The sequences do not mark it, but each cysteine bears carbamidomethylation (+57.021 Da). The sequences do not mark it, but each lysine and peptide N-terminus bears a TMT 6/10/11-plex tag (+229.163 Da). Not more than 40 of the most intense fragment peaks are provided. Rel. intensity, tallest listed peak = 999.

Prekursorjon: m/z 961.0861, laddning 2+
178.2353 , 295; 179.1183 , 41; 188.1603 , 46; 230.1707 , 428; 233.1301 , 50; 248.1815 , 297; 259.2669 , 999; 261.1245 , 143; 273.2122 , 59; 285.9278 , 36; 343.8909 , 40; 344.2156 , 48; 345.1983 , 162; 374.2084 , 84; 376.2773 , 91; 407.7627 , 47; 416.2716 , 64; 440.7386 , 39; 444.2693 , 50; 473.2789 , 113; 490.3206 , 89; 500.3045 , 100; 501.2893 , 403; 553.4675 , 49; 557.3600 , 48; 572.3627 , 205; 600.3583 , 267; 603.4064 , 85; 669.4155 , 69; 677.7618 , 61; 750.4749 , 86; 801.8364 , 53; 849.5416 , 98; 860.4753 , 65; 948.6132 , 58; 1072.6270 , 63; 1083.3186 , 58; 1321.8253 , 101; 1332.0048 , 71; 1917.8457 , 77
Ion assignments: y(1) +K (376.2773); y(2) +N (490.3206); y(3) +L (603.4064); y(4) +F (750.4749); y(5) +V (849.5416); y(6) +V (948.6132); y(9) +PYI (1321.8253); b(1) +N[Deamidated] (345.1983); b(2) +V (444.2693); b(3) +G (501.2893); b(4) +V (600.3583); b(6) +PY (860.4753); b(8) +IV (1072.6270); a(2) (416.2716); a(4) (572.3627); PYI internal (374.2084); VPYI internal (473.2789); intact tag (230.1707)
Peptide: N[Deamidated]VGVPYIVVFLNK
Posterior probability: 99%
PTMs: deamidation on N1; Theoretical neutral mass: 1920.1490 Da; Explained intensity: 48%; Backbone bonds with an ion: 11 of 12; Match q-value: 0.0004; Protein: Elongation factor Tu (tuf, P33166); Location: 126-138; Taxon: Bacillus subtilis; Measured neutral mass: 1920.158 Da

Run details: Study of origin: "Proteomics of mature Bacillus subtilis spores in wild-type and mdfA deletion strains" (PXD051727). The sample was prepared from Bacillus subtilis PY79. Recorded for this sample: strain: PY79; material: mature spores; extract: high pH reversed-phase peptide fraction; fraction: 8. The digestion used trypsin. Data acquired on Orbitrap Fusion.